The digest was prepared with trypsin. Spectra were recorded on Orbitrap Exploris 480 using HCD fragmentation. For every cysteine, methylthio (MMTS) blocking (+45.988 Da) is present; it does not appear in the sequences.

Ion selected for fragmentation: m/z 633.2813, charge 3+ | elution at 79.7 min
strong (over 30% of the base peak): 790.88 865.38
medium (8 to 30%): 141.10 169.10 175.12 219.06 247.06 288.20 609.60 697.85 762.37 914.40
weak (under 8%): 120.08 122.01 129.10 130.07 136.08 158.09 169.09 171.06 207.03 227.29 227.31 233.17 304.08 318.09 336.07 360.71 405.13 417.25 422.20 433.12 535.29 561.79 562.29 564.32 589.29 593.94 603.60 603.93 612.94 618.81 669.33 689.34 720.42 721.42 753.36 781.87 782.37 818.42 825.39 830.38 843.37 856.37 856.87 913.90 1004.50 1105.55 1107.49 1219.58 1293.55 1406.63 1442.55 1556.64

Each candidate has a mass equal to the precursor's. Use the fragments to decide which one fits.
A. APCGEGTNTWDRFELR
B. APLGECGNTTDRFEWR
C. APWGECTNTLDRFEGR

The answer is APCGEGTNTWDRFELR, option A. Looking at matched b and y ions, we get 16 for A, 4 for B and 4 for C.

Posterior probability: 99%
What each peak is: imm F 120.08 | a2 141.10 | y1-NH3 158.09 | b2 169.10 | y1 175.12 | int(CG) 207.03 | int(PC-CO) 219.06 | int(PC) 247.06 | y2 288.20 | int(PCG) 304.08 | b3 318.09 | int(CGE) 336.07 | y5^2 360.71 | y3 417.25 | int(PCGE) 433.12 | y8^2 561.79 | y8^2+i 562.29 | y4 564.32 | y15^3 609.60 | y9^2 618.81 | y10^2 669.33 | y11-NH3^2 689.34 | y11^2 697.85 | y5 720.42 | y12-H2O^2 753.36 | y12^2 762.37 | y13-H2O^2 781.87 | y13-NH3^2 782.37 | y13^2 790.88 | y6-NH3 818.42 | y14-H2O^2 856.37 | y14-NH3^2 856.87 | y14^2 865.38 | y15^2 913.90 | y15^2+i 914.40 | y7-NH3 1004.50 | y8-NH3 1105.55 | y9-NH3 1219.58